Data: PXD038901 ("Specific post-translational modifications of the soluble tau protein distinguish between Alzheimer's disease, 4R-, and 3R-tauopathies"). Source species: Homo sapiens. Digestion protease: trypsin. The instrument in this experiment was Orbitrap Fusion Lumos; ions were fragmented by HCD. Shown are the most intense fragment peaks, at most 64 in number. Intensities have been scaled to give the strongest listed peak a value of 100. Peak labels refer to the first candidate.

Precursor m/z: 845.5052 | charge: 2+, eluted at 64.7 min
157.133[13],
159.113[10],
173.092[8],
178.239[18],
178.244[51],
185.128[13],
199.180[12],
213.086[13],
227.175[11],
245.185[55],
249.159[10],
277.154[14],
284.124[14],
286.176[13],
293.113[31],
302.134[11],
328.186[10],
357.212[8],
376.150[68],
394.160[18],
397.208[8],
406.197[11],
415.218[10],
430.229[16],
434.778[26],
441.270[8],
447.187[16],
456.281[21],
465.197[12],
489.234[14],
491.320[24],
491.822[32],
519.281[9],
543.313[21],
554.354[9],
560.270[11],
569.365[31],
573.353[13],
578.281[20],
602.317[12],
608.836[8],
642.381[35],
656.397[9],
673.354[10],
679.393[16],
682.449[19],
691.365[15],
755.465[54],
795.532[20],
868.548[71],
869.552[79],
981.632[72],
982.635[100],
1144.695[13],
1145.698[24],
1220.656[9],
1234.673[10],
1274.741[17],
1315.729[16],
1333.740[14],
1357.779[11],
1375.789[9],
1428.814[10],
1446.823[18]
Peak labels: y2 +LL = 245.185, b4 = 430.229, b5 +L = 543.313, b6 +V = 642.381, b7 +I = 755.465, b8 +L = 868.548, b8²⁺ = 434.778, b9 +L = 981.632, b9²⁺ = 491.320, b10 +Y = 1144.695, y2-H2O = 227.175, y6-H2O = 691.365, a2 = 159.113, internal ETA-H2O = 284.124, internal TAL = 286.176, internal ETA = 302.134, internal DLV = 328.186, internal KDL = 357.212, internal YET-H2O = 376.150, internal YET = 394.160, internal LYE = 406.197, internal ETAL = 415.218, internal DLVI = 441.270, internal VKDL = 456.281, internal YETA = 465.197, internal LLYE = 519.281, b8 isotope = 869.552
Putative peptide: SVKDLVILLYETALL 0.98
Theoretical neutral mass: 1688.9964 Da
Mass error: -0.3 ppm
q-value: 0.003
Specificity: one end was not made by the enzyme
Order not shown by the fragments: S1-D4, E11-A13